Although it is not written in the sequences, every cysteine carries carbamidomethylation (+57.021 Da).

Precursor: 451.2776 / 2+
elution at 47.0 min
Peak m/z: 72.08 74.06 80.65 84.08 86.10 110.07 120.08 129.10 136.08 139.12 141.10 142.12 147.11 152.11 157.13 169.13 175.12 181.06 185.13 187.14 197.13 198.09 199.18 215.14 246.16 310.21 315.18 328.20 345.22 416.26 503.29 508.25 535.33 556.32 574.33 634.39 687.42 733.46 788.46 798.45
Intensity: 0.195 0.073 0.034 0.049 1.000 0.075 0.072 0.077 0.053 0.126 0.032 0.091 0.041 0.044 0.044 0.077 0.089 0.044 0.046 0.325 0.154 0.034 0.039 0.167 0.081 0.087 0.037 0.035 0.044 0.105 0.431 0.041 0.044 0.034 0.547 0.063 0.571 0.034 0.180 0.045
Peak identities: 175.12 is y1+; 345.22 is y3+; 416.26 is y4+; 503.29 is y5+; 574.33 is y6+; 687.42 is y7+; 788.46 is y8+; 215.14 is b2+; 328.20 is y3-NH3+; 556.32 is y6-H2O+; 197.13 is b2-H2O+; 310.21 is b3-H2O+; 187.14 is a2+; 157.13 is internal-LA-CO; 185.13 is internal-LA; 74.06 is imm T; 86.10 is imm L/I
Ranked matches:
* LTLASALGR (99%)
Modifications: none | Error: +1.5 ppm | Matched intensity: 73% | Cleavages seen: 7 of 8 | Precursor neutral mass: 900.541 Da

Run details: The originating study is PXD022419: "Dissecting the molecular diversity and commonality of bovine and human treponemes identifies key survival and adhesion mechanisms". The sample: organism: Treponema phagedenis; material: cell pellet. Cleaved with trypsin. MS instrument: Q Exactive.